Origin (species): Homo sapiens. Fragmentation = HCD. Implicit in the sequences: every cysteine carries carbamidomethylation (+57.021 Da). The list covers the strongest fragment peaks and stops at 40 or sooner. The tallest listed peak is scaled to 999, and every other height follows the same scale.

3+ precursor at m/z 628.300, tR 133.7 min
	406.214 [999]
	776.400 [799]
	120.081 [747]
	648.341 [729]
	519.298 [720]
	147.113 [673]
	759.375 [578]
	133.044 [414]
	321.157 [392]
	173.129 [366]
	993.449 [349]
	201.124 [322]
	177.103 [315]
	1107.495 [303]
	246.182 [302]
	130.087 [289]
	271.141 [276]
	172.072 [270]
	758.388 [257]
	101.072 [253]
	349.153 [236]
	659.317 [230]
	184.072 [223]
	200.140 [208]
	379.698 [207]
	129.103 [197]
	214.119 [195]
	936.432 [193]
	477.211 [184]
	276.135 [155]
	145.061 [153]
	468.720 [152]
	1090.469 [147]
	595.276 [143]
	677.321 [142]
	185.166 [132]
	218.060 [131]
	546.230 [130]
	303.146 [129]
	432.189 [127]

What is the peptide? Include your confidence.
1) GSGFQSIVNGCQEICVK | 99%

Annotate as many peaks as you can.
immonium Q: 101.072
immonium F: 120.081
y1-H2O: 129.103
y1-NH3: 130.087
immonium C(cam): 133.044
b2: 145.061
y1: 147.113
internal NG: 172.072
internal SI-CO: 173.129
b3-H2O: 184.072
internal SI: 201.124
internal VN: 214.119
internal GC: 218.060
y2: 246.182
internal VNG: 271.141
internal FQ: 276.135
a4: 321.157
b4: 349.153
y6-H2O++: 379.698
y3: 406.214
y7++: 468.720
b5: 477.211
y4: 519.298
b6-H2O: 546.230
y10-NH3++: 595.276
y5: 648.341
b7-H2O: 659.317
b8-H2O: 758.388
b8-NH3: 759.375
b8: 776.400
y7: 936.432
y8: 993.449
b11-NH3: 1090.469
b11: 1107.495

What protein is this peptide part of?
3-ketoacyl-CoA thiolase, mitochondrial (ACAA2, P42765), residues 93 to 109.

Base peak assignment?
The ion y3 gives the peak at m/z 406.214; it corresponds to the last 3 residues (CVK), charge 1+.

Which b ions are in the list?
b2, b4, b5, b8 and b11.